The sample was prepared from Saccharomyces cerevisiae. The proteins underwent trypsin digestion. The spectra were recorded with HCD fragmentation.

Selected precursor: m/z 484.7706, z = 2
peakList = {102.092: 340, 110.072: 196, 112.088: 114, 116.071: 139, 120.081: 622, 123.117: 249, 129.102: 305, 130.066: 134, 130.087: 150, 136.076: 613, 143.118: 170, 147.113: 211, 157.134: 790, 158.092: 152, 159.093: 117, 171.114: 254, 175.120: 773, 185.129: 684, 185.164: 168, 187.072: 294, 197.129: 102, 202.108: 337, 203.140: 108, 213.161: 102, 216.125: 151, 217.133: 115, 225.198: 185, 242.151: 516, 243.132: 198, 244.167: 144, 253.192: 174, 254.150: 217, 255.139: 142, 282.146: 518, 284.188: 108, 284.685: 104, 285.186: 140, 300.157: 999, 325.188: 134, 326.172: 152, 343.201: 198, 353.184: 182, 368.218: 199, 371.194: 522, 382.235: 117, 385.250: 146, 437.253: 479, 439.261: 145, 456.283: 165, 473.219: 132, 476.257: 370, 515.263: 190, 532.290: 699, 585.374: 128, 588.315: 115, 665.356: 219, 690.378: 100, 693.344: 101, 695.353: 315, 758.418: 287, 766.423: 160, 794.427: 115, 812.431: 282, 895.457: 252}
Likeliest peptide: RFLDYVR
Assignment confidence: high, 99%
Monoisotopic mass: 967.5240 Da
Mass error: +2.8 ppm
Bonds covered: 4 of 6
Source protein: Pyruvate dehydrogenase complex protein X component, mitochondrial (PDX1, P16451)
Location: 399-405
Precursor neutral mass: 967.527 Da
Stretches of unproven order: F2-D4
Fragment annotation: 175.120: y1 | 437.253: y3 | 812.431: y6 | 532.290: b4 | 695.353: b5 | 794.427: b6 | 158.092: y1-NH3 | 515.263: b4-NH3 | 766.423: a6 | 476.257: p-NH3^2 | 112.088: imm R-NH3 | 120.081: imm F | 136.076: imm Y